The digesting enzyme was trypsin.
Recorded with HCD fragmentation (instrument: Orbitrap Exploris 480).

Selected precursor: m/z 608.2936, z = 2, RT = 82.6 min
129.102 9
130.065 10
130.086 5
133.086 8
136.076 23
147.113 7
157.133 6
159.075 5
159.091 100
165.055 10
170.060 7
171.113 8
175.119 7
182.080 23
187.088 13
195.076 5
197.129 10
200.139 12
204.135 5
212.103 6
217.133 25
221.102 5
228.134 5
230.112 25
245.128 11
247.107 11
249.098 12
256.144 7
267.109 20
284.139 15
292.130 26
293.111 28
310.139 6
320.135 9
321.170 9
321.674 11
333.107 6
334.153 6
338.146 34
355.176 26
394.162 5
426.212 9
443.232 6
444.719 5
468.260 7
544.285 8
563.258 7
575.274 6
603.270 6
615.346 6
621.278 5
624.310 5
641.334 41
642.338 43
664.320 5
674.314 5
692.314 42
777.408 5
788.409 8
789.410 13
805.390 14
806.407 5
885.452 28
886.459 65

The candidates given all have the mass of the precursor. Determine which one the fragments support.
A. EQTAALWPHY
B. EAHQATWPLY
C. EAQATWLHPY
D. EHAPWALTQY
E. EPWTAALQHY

D, sequence EHAPWALTQY. The b and y ions that match come to 1 for A, 2 for B, 1 for C, 7 for D and 1 for E.

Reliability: high, 99%
Fragment ions: 136.076: immonium Y, 159.091: immonium W, 182.080: y1, 249.098: b2-H2O, 267.109: b2, 292.130: y2-H2O, 293.111: y2-NH3, 310.139: y2, 320.135: b3-H2O, 338.146: b3, 355.176: internal-APW, 394.162: y3-NH3, 426.212: internal-APWA, 444.719: b8-H2O^2, 468.260: internal-PWAL, 603.270: b5-H2O, 621.278: b5, 664.320: a6, 692.314: b6, 777.408: a7, 805.390: b7